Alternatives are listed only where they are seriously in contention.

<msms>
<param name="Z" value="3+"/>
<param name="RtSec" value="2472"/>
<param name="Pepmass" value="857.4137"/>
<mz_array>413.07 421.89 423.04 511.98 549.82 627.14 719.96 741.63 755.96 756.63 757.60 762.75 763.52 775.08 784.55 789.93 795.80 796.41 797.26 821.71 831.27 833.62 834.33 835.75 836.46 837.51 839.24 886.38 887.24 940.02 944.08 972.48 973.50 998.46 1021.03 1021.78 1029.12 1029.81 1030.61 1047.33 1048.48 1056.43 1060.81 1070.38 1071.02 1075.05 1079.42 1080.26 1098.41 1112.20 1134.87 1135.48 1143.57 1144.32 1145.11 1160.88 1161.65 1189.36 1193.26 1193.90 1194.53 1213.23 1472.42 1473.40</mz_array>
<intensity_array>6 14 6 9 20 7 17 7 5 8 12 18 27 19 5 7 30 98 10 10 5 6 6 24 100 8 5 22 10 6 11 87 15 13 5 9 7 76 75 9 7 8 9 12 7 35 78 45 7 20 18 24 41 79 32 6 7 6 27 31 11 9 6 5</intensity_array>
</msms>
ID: ALVEVDGDMEKAVDYLREN[Deamidated]GM[Oxidation]AK
ID confidence: good
Mass error: +5.9 ppm
Bond coverage: 9 of 22
Species: Trichococcus patagoniensis
Order not shown by the fragments: A1-L2, G7-D8, M9-E10, K11-D14, Y15-N19, G20-K23
Identified fragments: y(21)(3+) 796.41, y(17)(2+) 972.48, y(20)(2+) 1144.32, y(19)(2+) 1079.42, y(18)(2+) 1029.81, b(19)(2+) 1075.05, y(21)(2+) 1193.90, y(20)-NH3(2+) or y(20)-H2O(2+) 1135.48, y(15)(2+) 886.38, y(9)(2+) 549.82, y(16)(2+) or b(17)-H2O(2+) 944.08, y(13)(2+) 756.63, y(9) 1098.41, b(6) 627.14, b(4) 413.07, y(18)-H2O(2+) 1021.03

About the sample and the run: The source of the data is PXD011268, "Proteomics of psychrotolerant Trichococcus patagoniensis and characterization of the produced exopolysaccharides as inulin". The origin of the sample is Trichococcus patagoniensis. Sample details: strain: DSM 18806T; material: cells; treatment: growth at 30 °C; extract: French press lysate, in-gel tryptic digest; fraction: gel slice c. Proteolysis: trypsin. Fragment spectra were generated by CID and measured on LTQ Orbitrap. Expect fragment mass errors of up to 0.5 m/z.